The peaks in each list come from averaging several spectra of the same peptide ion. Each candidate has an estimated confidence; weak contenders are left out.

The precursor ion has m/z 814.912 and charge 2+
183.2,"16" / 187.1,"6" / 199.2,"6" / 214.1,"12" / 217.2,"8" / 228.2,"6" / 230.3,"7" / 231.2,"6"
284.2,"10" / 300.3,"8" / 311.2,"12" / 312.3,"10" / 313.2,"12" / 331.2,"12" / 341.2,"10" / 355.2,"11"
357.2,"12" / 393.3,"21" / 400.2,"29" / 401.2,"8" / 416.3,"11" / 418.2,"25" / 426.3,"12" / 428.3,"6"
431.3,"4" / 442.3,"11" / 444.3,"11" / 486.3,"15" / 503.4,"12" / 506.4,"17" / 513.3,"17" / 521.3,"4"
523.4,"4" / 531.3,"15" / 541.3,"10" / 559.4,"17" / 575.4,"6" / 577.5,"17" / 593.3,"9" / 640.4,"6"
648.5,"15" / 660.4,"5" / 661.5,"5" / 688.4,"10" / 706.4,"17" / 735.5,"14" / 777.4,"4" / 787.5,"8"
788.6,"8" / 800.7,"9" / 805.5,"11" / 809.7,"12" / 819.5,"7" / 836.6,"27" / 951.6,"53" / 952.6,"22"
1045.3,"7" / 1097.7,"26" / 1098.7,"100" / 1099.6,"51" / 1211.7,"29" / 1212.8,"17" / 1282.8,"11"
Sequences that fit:
* SSGDALFDTSAALVFK - 99%
Mods: none | Explained intensity: 59% | Bonds covered: 10 of 15 | Order not shown by the fragments: S1-D4, V14-K16
Fragment matches: b3-H2O = 214.1; y3 = 393.3; b5-H2O = 400.2; b5-H2O isotope = 401.2; b5 = 418.2; a6 = 503.4; y4 = 506.4; b6-H2O = 513.3; b6 = 531.3; y5-H2O = 559.4; y5 = 577.5; y6 = 648.5; b7-H2O = 660.4; b7-NH3 = 661.5; y7 = 735.5; y8-NH3 = 819.5; y8 = 836.6; y9 = 951.6; y9 isotope = 952.6; y10 = 1098.7; y10 isotope = 1099.6; y11 = 1211.7; y11 isotope = 1212.8; y12 = 1282.8

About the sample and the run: Sample from Zea mays. The technique used to fragment the peptides was HCD. Low-resolution MS/MS; allow 0.5 m/z on fragment masses.